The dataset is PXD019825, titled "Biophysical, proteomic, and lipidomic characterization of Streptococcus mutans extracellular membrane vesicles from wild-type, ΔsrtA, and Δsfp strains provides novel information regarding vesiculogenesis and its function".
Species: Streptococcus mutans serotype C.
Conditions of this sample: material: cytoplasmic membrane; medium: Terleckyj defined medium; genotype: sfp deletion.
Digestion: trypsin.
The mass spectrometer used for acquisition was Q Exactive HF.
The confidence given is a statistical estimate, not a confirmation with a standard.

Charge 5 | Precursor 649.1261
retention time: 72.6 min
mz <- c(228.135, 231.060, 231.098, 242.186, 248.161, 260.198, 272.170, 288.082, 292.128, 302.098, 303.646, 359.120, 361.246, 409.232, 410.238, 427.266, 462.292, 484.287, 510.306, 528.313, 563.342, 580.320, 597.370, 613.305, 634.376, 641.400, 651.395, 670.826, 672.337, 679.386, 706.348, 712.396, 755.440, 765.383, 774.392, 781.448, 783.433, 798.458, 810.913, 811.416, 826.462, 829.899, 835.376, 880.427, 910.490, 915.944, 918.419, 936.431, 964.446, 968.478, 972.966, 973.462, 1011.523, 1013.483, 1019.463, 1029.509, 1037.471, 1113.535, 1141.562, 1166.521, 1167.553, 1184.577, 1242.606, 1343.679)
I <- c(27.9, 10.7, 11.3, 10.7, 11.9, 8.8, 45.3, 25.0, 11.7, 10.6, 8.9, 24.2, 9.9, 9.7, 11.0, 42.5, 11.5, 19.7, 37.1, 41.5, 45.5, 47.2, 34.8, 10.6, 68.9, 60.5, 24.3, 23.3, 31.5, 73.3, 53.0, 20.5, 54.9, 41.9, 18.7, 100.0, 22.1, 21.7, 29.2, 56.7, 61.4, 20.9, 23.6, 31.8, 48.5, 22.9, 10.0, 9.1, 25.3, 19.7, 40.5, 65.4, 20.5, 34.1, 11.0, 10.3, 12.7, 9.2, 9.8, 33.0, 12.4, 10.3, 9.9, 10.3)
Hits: {"KGQITINAGDDAINATEWTTKDDADLSHLK": "almost certain"}
Mods: none; Chemical formula: C138H221N39O51; Calculated mass: 3240.5899 Da; Mass error: +1.3 ppm; Backbone bonds with an ion: 17 of 29; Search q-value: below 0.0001; Measured neutral mass: 3240.594 Da
Peaks accounted for: y2 +LK (260.198), y4 +SH (484.287), y5 +L (597.370), y6 +D (712.396), y7 +A (783.433), y9 +DD (1013.483), y12 +TTK (1343.679), y12^2 (672.337), y13^2 +W (765.383), y14^2 +E (829.899), y15^2 +T (880.427), y16^2 +A (915.944), y17^2 +N (972.966), y18^2 +I (1029.509), b4 (427.266), b5 +T (528.313), b6 +I (641.400), b7 +N (755.440), b12 (1184.577), y2-18 (242.186), y11-17^2 (613.305), y17-17^2 (964.446), b4-17 (410.238), b5-18 (510.306), b12-17 (1167.553), internal IN (228.135), internal DD (231.060), internal TE (231.098), internal GDD (288.082), internal DDA (302.098), internal AGDD (359.120), y17^2 M+1 (973.462)